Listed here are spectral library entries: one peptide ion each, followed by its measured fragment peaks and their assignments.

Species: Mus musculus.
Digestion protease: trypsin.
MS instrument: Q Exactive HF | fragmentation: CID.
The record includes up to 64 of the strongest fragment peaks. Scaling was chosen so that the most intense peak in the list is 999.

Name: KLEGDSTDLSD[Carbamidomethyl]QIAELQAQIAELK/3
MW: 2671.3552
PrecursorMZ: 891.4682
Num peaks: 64
301.111 86
371.230 132 b3
388.146 142 internal SD[Carbamidomethyl]Q
389.204 124
389.235 90 y3
390.196 74
414.199 91 internal D[Carbamidomethyl]QI
431.160 67
460.276 362 y4
485.248 67
507.304 116 y9^2
543.281 140 b5
544.233 88
573.288 335
573.361 113 y5
589.243 61
600.775 209 b11-18^2
630.309 66 b6
663.801 123
665.350 98
683.375 208
686.344 67
686.374 179
701.421 320 y6
712.342 90
754.418 129
772.457 645 y7
772.480 68
784.357 73
838.943 152
846.386 289 b8
881.498 79
882.479 297
900.516 681 y8
959.474 417 b9
982.531 128
1001.456 129
1010.479 63
1013.608 455 y9
1016.562 62
1028.497 100 b10-18
1046.504 252 b10
1142.645 407 y10
1213.683 405 y11
1218.554 180 b11
1235.575 436
1317.630 73
1326.779 161 y12
1328.598 186 b12-18
1339.646 66
1346.608 999 b12
1346.622 94
1459.697 420 b13
1530.730 409 b14
1569.725 68
1627.856 80
1659.770 413 b15
1679.854 137
1779.946 113
1780.140 72
1784.895 103
1900.911 135 b17
2094.027 112
2414.196 78
Confidence in the match: probable